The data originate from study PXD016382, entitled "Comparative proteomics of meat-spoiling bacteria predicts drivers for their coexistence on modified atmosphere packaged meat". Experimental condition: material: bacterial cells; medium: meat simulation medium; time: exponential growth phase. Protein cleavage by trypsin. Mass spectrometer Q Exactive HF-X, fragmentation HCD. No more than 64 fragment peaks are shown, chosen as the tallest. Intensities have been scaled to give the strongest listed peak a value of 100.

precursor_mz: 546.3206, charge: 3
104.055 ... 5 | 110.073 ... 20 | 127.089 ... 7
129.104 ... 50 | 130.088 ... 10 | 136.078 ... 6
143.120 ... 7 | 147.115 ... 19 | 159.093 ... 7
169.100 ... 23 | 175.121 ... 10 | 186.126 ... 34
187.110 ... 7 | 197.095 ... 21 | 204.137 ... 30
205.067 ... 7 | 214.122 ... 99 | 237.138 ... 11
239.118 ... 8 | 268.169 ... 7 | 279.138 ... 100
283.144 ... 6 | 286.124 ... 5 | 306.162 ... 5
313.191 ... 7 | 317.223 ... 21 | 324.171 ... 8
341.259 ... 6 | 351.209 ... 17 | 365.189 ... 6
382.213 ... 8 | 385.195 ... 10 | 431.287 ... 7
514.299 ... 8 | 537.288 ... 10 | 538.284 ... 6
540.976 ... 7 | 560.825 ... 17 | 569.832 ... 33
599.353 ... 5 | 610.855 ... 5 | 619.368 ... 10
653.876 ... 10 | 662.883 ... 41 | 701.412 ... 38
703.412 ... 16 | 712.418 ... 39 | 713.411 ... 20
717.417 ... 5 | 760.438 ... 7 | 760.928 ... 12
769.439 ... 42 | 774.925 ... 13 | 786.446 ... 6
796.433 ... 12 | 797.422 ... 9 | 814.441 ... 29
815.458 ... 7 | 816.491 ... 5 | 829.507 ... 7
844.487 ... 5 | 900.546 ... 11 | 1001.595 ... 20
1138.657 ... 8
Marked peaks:
147.12 y1 +K
204.14 y2 +G
317.22 y3 +I
701.41 y7
351.21 y7(2+)
829.51 y8 +K
900.55 y9 +A
1001.60 y10 +T
1138.66 y11 +H
569.83 y11(2+)
619.37 y12(2+) +V
662.88 y13(2+) +S
712.42 y14(2+) +V
769.44 y15(2+) +N
214.12 b2 +VN
313.19 b3 +V
717.42 b14(2+)
129.10 y1-H2O
130.09 y1-NH3
187.11 y2-NH3
560.83 y11-H2O(2+)
610.86 y12-NH3(2+)
653.88 y13-H2O(2+)
703.41 y14-H2O(2+)
760.44 y15-H2O(2+)
760.93 y15-NH3(2+)
197.10 b2-NH3
382.21 b4-H2O
186.13 a2
237.14 int VH
239.12 int HT
286.12 int PGM
306.16 int SVH-H2O
324.17 int SVH
385.20 int PGMV
104.06 imm(M)
110.07 imm(H)
Possible identities:
1. VNVSVHTAKPGMVIGK (prob. 99%)
Calculated mass: 1635.9130 Da; Matched intensity: 68%; Bonds covered: 12 of 15; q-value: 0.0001; Observed mass: 1635.940 Da